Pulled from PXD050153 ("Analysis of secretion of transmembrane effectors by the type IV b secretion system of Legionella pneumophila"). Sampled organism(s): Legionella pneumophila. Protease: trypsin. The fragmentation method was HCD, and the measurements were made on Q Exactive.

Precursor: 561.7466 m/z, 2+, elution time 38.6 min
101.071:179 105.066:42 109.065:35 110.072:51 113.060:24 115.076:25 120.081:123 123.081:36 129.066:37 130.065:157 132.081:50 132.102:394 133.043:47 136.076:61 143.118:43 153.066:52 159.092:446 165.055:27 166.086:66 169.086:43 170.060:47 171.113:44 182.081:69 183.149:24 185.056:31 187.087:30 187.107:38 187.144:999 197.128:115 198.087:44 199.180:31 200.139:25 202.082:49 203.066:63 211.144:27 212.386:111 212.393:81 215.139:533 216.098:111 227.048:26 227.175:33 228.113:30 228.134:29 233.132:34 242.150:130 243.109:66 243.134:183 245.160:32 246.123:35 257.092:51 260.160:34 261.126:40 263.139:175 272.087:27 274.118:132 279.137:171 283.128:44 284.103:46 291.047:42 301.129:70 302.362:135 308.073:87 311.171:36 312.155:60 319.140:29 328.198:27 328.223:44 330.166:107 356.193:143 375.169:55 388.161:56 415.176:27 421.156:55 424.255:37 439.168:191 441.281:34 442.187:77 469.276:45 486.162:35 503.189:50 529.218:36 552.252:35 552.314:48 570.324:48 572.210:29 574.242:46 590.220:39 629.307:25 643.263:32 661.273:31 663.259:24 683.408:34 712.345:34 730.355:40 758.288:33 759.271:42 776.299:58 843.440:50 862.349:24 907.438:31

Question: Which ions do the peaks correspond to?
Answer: 132.102: y1 +L, 260.160: y2 +Q, 274.118: b2 +WS, 574.242: b4 +WN, 661.273: b5 +S, 776.299: b6 +D, 242.150: y2-18, 243.134: y2-17, 330.166: y3-17, 442.187: b3-18, 643.263: b5-18, 758.288: b6-18, 759.271: b6-17, 246.123: a2, 388.161: internal SWN, 503.189: internal WNSD, 101.071: imm. Q, 159.092: imm. W

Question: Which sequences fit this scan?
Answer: WSWNSDSQL
Reliability: secure, 99%

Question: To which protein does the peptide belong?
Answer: Alpha-2-macroglobulin (NCTC12000_01797, A0A378K9B0), residues 137 to 145; it is shared, with other genes numbering 5.